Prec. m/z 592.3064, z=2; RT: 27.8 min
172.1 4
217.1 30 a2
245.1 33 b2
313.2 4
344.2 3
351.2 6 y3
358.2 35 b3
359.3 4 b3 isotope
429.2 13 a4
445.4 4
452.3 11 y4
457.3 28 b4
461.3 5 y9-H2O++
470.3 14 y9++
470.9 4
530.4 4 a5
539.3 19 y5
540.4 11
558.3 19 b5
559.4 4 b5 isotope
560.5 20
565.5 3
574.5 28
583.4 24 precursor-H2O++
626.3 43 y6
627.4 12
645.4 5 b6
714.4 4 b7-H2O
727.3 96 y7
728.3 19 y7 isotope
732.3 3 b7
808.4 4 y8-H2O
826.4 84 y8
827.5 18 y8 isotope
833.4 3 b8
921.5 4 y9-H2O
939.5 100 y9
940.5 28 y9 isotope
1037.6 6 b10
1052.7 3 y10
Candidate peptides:
- MIIVTSSTGM[+15.9949]K 99%
Molecular formula: C49H90N12O17S2; Calculated mass: 1182.5988 Da; Precursor mass error: -0.5 ppm; Intensity explained: 88%; Backbone bonds with an ion: 9 of 10; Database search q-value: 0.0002

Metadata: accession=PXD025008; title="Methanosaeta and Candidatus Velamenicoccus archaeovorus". Peptides were produced with trypsin as the protease. Spectra from LTQ Orbitrap Velos, fragmentation method CID. Fragment masses are of low resolution, good to about 0.5 m/z.